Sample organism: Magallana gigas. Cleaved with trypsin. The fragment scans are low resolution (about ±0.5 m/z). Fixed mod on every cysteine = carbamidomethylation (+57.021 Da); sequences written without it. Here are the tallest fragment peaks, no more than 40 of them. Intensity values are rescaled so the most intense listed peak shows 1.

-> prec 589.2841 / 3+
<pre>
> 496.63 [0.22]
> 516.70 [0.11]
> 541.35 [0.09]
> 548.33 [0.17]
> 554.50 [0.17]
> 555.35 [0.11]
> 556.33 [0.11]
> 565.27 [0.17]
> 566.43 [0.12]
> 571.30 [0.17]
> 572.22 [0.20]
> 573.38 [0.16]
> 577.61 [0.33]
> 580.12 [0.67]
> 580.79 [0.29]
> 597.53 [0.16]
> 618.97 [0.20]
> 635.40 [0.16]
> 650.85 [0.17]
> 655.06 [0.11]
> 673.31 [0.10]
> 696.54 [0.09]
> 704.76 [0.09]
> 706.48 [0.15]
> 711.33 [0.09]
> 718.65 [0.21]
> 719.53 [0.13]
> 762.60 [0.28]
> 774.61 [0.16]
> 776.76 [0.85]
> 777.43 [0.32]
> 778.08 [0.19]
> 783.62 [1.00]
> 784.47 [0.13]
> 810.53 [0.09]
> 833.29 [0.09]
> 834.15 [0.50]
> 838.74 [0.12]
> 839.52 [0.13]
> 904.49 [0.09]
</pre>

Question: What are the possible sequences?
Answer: VTEQDIKDMANYPNK (99%)

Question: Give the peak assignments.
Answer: y10^2+ (597.53), y5 (635.40), y11^2+ (655.06), y6 (706.48), y13^2+ (783.62), b14^2+ (810.53), y14^2+ (834.15)

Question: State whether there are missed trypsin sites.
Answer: Cleavage was missed after K7, for a total of 1.

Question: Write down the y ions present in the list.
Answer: y5, y6, y10, y11, y13 and y14.

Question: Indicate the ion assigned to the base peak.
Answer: The peak at m/z 783.62 comes from y13^2+, that is, the last 13 residues (EQDIKDMANYPNK), charge 2+.

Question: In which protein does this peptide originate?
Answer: fatty acid amide hydrolase (A0A8W8MS98), residues 521 to 535 (other genes whose proteins hold it: 1).